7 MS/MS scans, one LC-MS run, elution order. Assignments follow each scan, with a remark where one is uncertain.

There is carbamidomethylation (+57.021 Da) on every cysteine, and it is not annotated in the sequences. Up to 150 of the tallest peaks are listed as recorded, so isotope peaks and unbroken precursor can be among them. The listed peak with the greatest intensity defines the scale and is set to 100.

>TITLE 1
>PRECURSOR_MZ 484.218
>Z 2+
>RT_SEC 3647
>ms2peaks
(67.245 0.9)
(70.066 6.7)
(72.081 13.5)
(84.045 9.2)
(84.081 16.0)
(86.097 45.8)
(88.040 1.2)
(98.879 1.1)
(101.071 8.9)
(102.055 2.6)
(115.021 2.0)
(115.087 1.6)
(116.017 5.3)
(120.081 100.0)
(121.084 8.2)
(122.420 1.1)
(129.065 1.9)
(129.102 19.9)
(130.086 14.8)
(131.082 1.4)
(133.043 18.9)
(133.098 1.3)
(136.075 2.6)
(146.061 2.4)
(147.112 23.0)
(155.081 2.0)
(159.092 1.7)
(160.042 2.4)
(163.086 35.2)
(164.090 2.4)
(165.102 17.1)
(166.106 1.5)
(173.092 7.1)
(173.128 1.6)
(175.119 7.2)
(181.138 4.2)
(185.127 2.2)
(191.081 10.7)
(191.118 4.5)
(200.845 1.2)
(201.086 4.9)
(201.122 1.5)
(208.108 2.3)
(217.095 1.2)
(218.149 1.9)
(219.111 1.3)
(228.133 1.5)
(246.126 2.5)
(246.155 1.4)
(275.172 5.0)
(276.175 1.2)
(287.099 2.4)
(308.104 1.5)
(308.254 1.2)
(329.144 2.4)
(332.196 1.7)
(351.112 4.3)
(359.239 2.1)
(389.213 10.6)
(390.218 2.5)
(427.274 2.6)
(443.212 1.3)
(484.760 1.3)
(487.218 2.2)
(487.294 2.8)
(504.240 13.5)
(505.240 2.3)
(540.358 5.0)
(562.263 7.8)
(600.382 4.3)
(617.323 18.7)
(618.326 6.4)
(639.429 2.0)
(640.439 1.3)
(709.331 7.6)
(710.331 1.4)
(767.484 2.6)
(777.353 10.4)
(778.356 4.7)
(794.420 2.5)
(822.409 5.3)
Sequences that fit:
1. (+43.01)-FCLDNGAK 0.99
Ion assignments: 84.081 immonium K-17 | 86.097 immonium L/I | 88.040 immonium D | 101.071 GA-28 internal | 120.081 immonium F | 121.084 immonium F M+1 | 129.065 GA internal | 129.102 y(1)-18 | 130.086 y(1)-17 | 133.043 immonium C(cam) | 147.112 y(1) | 163.086 a(1) | 164.090 a(1) M+1 | 191.081 b(1) | 201.122 y(2)-17 | 218.149 y(2) | 275.172 y(3) | 276.175 y(3) M+1 | 287.099 DNG internal | 351.112 b(2) | 389.213 y(4) | 390.218 y(4) M+1 | 487.218 y(5)-17 | 504.240 y(5) | 505.240 y(5) M+1 | 617.323 y(6) | 618.326 y(6) M+1 | 777.353 y(7) | 778.356 y(7) M+1

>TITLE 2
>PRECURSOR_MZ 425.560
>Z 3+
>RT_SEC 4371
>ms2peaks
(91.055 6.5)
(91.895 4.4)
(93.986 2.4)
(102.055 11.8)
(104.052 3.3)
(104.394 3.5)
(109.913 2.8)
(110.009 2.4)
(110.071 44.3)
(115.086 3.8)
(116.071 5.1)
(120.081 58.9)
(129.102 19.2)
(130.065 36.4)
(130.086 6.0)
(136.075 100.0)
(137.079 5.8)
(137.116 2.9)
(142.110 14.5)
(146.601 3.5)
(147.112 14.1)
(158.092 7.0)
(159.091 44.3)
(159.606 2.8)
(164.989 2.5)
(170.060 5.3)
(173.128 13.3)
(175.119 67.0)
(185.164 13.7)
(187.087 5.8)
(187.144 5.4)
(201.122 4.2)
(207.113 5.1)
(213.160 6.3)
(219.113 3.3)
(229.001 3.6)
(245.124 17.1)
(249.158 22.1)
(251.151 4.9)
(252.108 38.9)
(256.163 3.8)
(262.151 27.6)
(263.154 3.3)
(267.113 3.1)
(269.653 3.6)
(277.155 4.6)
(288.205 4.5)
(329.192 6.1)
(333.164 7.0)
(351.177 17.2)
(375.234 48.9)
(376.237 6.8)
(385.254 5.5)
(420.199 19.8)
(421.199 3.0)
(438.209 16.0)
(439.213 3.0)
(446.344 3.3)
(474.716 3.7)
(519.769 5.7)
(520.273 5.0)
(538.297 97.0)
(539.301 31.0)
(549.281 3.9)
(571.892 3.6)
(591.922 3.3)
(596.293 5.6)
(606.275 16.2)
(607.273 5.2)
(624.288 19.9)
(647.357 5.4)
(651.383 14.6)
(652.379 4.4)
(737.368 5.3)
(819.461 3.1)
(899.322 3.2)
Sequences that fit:
1. HNVSWLYLSR 0.99
Ion assignments: 110.071 immonium H | 136.075 immonium Y | 137.079 immonium Y M+1 | 158.092 y(1)-17 | 159.091 immonium W | 173.128 LS-28 internal | 175.119 y(1) | 201.122 LS internal | 245.124 y(2)-17 | 249.158 LY-28 internal | 252.108 b(2) | 262.151 y(2) | 263.154 y(2) M+1 | 269.653 y(4)^2 | 277.155 LY internal | 333.164 b(3)-18 | 351.177 b(3) | 375.234 y(3) | 376.237 y(3) M+1 | 420.199 b(4)-18 | 421.199 b(4)-18 M+1 | 438.209 b(4) | 439.213 b(4) M+1 | 538.297 y(4) | 539.301 y(4) M+1 | 596.293 a(5) | 606.275 b(5)-18 | 607.273 b(5)-18 M+1 | 624.288 b(5) | 651.383 y(5) | 737.368 b(6)

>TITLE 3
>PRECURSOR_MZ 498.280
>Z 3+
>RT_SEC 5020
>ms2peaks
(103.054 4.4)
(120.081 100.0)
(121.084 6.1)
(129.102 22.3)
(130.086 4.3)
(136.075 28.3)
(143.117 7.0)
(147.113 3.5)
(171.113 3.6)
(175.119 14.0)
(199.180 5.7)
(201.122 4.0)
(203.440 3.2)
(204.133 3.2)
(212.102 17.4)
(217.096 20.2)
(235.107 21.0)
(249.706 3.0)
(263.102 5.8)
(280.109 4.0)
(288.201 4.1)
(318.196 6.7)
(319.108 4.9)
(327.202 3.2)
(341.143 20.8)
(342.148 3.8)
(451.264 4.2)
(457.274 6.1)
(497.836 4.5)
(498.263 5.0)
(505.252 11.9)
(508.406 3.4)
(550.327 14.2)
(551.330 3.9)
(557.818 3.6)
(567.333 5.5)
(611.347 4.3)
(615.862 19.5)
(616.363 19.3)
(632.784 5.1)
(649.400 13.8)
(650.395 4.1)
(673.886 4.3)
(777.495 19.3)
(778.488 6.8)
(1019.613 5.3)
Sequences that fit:
1. FDPNEIKVVYLR 0.90
Ion assignments: 120.081 immonium F | 121.084 immonium F M+1 | 136.075 immonium Y | 175.119 y(1) | 212.102 PN internal | 235.107 a(2) | 263.102 b(2) | 288.201 y(2) | 341.143 PNE internal | 342.148 PNE internal M+1 | 451.264 y(3) | 550.327 y(4) | 551.330 y(4) M+1 | 567.333 y(9)^2 | 615.862 y(10)^2 | 616.363 y(10)^2 M+1 | 649.400 y(5) | 777.495 y(6) | 1019.613 y(8)

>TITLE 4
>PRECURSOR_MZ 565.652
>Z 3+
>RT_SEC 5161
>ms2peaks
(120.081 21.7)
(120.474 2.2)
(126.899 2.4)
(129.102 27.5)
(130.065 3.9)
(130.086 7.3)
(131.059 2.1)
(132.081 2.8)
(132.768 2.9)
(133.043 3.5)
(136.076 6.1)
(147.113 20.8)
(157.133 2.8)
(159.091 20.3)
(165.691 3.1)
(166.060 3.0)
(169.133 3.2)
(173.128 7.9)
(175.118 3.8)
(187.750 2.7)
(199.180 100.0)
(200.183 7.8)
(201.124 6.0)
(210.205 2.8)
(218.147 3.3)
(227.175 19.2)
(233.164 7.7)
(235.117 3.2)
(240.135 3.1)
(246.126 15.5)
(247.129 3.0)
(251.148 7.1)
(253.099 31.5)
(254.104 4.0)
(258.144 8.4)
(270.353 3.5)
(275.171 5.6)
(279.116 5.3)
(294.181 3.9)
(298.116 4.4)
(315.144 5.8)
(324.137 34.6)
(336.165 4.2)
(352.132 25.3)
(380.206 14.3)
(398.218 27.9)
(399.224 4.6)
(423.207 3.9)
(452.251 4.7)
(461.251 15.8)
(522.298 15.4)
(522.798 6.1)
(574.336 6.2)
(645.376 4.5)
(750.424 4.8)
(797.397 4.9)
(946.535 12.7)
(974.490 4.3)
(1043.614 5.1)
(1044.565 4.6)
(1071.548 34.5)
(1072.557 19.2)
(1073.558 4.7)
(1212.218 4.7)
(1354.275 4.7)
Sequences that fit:
1. LIFLHPNNTALWQK 0.99
Ion assignments: 120.081 immonium F | 129.102 y(1)-18 | 130.086 y(1)-17 | 147.113 y(1) | 159.091 immonium W | 199.180 a(2) | 200.183 a(2) M+1 | 227.175 b(2) | 235.117 HP internal | 251.148 LH internal | 258.144 y(2)-17 | 275.171 y(2) | 315.144 WQ internal | 398.218 FLH internal | 399.224 FLH internal M+1 | 461.251 y(3) | 574.336 y(4) | 645.376 y(5) | 974.490 y(8) | 1071.548 y(9) | 1072.557 y(9) M+1 | 1073.558 y(9) M+2

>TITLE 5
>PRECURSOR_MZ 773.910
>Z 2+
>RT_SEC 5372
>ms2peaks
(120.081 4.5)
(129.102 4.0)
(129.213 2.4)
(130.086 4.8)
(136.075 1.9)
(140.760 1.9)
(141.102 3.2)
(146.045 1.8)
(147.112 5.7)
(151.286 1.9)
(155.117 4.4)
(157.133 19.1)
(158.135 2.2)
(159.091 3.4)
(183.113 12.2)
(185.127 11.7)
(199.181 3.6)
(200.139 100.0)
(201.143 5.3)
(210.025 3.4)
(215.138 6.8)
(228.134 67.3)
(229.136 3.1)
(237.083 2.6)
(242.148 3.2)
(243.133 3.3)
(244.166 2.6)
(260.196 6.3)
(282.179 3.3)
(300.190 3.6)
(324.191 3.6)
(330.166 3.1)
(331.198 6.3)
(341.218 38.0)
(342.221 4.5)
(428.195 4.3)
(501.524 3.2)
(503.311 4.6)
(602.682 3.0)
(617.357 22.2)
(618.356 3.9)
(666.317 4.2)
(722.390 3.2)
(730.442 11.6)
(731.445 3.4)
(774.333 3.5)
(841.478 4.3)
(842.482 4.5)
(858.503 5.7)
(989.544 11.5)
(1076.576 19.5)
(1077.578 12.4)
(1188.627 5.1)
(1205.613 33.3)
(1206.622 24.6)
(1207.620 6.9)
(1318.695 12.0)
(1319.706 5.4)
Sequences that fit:
1. NLIESMQINGSVLK via the M+1 peak 0.90
Ion assignments: 129.102 y(1)-18 | 130.086 y(1)-17 | 147.112 y(1) | 200.139 a(2) | 201.143 a(2) M+1 | 215.138 IE-28 internal | 228.134 b(2) | 229.136 b(2) M+1 | 242.148 QI internal | 243.133 IE internal | 260.196 y(2) | 282.179 SVL-18 internal | 300.190 SVL internal | 324.191 b(3)-17 | 330.166 IES internal | 341.218 b(3) | 342.221 b(3) M+1 | 503.311 y(5) | 617.357 y(6) | 618.356 y(6) M+1 | 730.442 y(7) | 731.445 y(7) M+1 | 841.478 y(8)-17 | 842.482 y(8)-17 M+1 | 858.503 y(8) | 989.544 y(9) | 1076.576 y(10) | 1077.578 y(10) M+1 | 1205.613 y(11) | 1206.622 y(11) M+1 | 1207.620 y(11) M+2 | 1318.695 y(12) | 1319.706 y(12) M+1

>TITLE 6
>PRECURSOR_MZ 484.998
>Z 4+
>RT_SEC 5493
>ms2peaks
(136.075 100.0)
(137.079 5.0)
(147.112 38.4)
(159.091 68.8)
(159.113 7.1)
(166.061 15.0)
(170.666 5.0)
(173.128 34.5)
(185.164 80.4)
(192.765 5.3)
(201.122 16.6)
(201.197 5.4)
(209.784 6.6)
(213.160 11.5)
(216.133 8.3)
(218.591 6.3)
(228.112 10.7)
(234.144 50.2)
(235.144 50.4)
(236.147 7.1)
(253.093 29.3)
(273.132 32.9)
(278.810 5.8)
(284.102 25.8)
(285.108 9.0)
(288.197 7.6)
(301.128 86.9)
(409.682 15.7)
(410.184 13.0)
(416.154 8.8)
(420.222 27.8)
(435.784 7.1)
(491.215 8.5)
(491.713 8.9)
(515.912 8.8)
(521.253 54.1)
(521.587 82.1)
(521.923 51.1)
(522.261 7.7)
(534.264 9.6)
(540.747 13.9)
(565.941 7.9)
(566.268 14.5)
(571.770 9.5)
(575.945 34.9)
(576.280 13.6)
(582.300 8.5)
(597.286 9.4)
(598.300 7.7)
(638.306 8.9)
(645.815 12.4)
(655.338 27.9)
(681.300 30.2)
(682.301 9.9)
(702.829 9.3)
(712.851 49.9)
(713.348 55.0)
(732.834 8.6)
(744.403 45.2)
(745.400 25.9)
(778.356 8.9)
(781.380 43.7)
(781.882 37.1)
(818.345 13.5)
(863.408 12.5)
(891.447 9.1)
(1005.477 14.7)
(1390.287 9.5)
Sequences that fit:
1. LVYHDFFRDPLNWSK 0.99
Ion assignments: 136.075 immonium Y | 137.079 immonium Y M+1 | 147.112 y(1) | 159.091 immonium W | 185.164 a(2) | 213.160 b(2) | 216.133 y(2)-18 | 234.144 y(2) | 253.093 HD internal | 273.132 YH-28 internal | 301.128 YH internal | 416.154 YHD internal | 420.222 y(3) | 521.253 y(12)^3 | 521.587 y(12)^3 M+1 | 521.923 y(12)^3 M+2 | 522.261 y(12)^3 M+3 | 534.264 y(4) | 566.268 DFFR internal | 597.286 b(9)^2 | 598.300 PLNWS internal | 645.815 b(10)^2 | 655.338 y(10)^2 | 712.851 y(11)^2 | 713.348 y(11)^2 M+1 | 744.403 y(6) | 745.400 y(6) M+1 | 781.380 y(12)^2 | 781.882 y(12)^2 M+1

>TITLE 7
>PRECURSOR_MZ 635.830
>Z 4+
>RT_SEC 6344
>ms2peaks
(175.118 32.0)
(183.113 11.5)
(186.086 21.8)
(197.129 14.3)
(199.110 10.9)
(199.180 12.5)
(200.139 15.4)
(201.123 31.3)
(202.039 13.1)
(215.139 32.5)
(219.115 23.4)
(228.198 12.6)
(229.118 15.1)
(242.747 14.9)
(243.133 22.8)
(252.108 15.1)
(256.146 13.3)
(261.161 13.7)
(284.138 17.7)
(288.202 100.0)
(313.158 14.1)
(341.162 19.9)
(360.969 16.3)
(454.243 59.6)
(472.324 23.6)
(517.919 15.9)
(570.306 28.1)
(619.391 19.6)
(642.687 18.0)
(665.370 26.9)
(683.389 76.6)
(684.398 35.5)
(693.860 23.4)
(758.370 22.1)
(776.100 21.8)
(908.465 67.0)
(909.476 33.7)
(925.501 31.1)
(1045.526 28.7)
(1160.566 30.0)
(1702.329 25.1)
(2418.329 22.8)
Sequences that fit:
1. KTPWGIIEVENLN(+0.98)HCEFALLR 0.45
2. KTPWGIIEVENLNHCEFALLR via the M+1 peak 0.35
3. KTPWGIIEVEN(+0.98)LNHCEFALLR 0.15
Ion assignments (top candidate): 175.118 y(1) | 199.110 TP internal | 201.123 EV-28 internal | 215.139 IE-28 internal | 229.118 EV internal | 243.133 IE internal | 256.146 PW-28 internal | 284.138 PW internal | 288.202 y(2) | 341.162 PWG internal | 454.243 PWGI internal | 472.324 y(4) | 570.306 b(5) | 619.391 y(5) | 665.370 b(6)-18 | 683.389 b(6) | 684.398 b(6) M+1 | 908.465 y(7) | 909.476 y(7) M+1 | 925.501 b(8) | 1045.526 y(8) | 1160.566 y(9)

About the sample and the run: Organism(s): Homo sapiens. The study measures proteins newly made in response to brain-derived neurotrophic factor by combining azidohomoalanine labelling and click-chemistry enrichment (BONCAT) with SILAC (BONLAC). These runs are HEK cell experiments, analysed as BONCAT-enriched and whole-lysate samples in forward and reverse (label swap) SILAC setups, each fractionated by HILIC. Proteins were digested with trypsin. Fragmentation was done with HCD.